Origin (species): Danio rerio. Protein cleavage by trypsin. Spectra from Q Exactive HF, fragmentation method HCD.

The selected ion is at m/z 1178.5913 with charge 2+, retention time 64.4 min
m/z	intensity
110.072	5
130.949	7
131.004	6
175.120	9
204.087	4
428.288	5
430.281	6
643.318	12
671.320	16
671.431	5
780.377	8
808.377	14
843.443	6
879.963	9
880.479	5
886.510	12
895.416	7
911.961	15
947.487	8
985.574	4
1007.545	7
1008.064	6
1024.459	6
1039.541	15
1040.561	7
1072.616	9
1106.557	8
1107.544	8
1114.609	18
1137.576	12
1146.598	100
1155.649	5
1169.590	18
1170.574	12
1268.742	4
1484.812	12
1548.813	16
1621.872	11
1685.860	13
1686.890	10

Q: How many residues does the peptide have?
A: The peptide is 22 residues long.

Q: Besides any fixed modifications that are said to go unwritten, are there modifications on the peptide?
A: Yes, the peptide is modified: oxidation on M11.

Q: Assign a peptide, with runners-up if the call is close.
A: YDLAAHHSELM(ox)SVSQGAIAALR (very strong, 99%)

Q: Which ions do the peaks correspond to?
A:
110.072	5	imm H
130.949	7	n/a
131.004	6	n/a
175.120	9	y1
204.087	4	n/a
428.288	5	n/a
430.281	6	y4
643.318	12	a6
671.320	16	b6
671.431	5	y7
780.377	8	a7
808.377	14	b7
843.443	6	y16(2+)
879.963	9	n/a
880.479	5	n/a
886.510	12	y9
895.416	7	b8
911.961	15	y17(2+)
947.487	8	y18(2+)
985.574	4	y10
1007.545	7	y20-CH4SO(2+)
1008.064	6	n/a
1024.459	6	b9
1039.541	15	y20(2+)
1040.561	7	n/a
1072.616	9	y11
1106.557	8	n/a
1107.544	8	n/a
1114.609	18	n/a
1137.576	12	n/a
1146.598	100	precursor-CH4SO(2+)
1155.649	5	y12-CH4SO
1169.590	18	precursor-H2O(2+)
1170.574	12	n/a
1268.742	4	y13-CH4SO
1484.812	12	y15-CH4SO
1548.813	16	y15
1621.872	11	y16-CH4SO
1685.860	13	y16
1686.890	10	n/a

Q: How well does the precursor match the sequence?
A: Calculated m/z: 1178.5893; error: +1.7 ppm.